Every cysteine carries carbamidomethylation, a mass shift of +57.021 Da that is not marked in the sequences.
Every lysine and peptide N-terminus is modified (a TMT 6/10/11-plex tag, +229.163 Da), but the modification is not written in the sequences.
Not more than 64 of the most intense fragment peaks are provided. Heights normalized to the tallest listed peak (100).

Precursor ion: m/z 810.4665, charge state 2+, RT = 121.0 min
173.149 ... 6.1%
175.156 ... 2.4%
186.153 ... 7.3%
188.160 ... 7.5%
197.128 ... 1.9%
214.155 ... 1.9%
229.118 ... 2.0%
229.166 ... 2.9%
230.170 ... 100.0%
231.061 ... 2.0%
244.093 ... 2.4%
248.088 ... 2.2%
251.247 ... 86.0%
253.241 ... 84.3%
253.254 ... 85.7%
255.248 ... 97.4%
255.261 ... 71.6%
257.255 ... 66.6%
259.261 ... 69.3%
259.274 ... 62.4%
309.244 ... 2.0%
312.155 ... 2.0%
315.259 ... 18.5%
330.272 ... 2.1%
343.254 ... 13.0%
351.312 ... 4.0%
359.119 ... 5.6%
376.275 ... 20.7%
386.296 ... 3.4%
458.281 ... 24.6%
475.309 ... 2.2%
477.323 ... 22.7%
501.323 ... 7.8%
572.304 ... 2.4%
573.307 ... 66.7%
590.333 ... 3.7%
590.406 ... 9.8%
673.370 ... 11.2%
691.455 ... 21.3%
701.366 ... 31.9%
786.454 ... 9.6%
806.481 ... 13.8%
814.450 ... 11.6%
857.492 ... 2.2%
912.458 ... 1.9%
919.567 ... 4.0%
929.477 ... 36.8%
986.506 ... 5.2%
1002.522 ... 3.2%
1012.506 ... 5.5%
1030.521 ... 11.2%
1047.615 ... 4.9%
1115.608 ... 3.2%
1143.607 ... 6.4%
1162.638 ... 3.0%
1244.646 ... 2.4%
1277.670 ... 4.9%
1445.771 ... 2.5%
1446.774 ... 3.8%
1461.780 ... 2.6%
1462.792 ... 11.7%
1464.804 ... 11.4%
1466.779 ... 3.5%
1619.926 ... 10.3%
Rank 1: LDDQIDTLTK [99%]
PTMs: only the fixed ones
Bond coverage: 9 of 9
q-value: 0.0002
Stretches of unproven order: none
Fragment annotation: 230.17 (intact tag); 573.31 (b3); 929.48 (b6); 701.37 (b4); 458.28 (b2); 477.32 (y2); 691.46 (y4); 376.28 (y1); 315.26 (a1); 806.48 (y5); 343.25 (b1); 814.45 (b5); 673.37 (a4); 1030.52 (b7); 1619.93 (parent); 590.41 (y3); 786.45 (a5); 1143.61 (b8); 359.12 (internal DDQ); 1012.51 (b7-H2O); 1047.62 (y7); 1277.67 (y9); 919.57 (y6); 1115.61 (a8); 1244.65 (b9); 912.46 (b6-NH3)

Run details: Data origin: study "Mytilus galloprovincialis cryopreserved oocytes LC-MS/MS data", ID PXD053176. Taxon: Mytilus galloprovincialis. Conditions of this sample: material: oocytes; multiplexed conditions: seawater control, DMSO 1.5 M, ethylene glycol 1.5 M, each cryoprotectant with flash freezing or monitored slow freezing; fraction: 3. Proteins were proteolysed with trypsin. Instrument of acquisition: LTQ Orbitrap Elite.